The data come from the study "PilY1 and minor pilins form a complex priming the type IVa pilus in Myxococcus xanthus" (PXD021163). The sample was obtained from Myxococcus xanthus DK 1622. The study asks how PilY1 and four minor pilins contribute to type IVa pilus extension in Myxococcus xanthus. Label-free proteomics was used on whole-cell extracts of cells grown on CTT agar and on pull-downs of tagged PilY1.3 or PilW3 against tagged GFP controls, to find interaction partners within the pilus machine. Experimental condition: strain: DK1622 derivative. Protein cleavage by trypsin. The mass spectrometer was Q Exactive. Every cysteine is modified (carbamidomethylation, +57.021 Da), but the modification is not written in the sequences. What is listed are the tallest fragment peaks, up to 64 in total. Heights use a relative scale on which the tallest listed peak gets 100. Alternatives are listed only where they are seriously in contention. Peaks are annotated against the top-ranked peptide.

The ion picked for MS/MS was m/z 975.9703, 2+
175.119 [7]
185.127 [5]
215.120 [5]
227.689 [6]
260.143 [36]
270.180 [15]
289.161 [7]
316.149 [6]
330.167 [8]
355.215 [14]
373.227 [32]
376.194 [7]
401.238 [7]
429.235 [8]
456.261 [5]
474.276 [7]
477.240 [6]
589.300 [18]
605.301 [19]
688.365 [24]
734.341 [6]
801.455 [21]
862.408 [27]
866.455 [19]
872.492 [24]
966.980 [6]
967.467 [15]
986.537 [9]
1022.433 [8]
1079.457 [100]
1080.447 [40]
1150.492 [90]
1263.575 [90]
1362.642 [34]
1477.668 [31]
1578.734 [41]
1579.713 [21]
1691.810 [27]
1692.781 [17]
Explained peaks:
- 175.119: y1+ +R
- 289.161: y3+ +GG
- 376.194: y4+ +S
- 477.240: y5+ +T
- 605.301: y6+ +Q
- 734.341: y7+ +E
- 862.408: y9+ +GA
- 1022.433: y10+ +C
- 1079.457: y11+ +G
- 1150.492: y12+ +A
- 1263.575: y13+ +L
- 1362.642: y14+ +V
- 1477.668: y15+ +D
- 1578.734: y16+ +T
- 1691.810: y17+ +L
- 260.143: b2+ +MK
- 373.227: b3+ +L
- 474.276: b4+ +T
- 589.300: b5+ +D
- 688.365: b6+ +V
- 801.455: b7+ +L
- 872.492: b8+ +A
- 355.215: b3-H2O+
- 456.261: b4-H2O+
- 967.467: p-NH3++
- 185.127: int(LA)
- 316.149: int(TDV)
- 330.167: int(LTD)
- 429.235: int(LTDV)
First choice: MKLTDVLAGCGAEQTSGGR, 0.99
Modifications: only the fixed ones
Elemental formula: C78H135N25O29S2
Bonds covered: 15 of 18
From protein: UDP-N-acetylmuramoyl-L-alanyl-D-glutamate--2,6-diaminopimelate ligase (murE, Q1D0S5)
Residues: 1-19
Order not shown by the fragments: M1-K2, G11-A12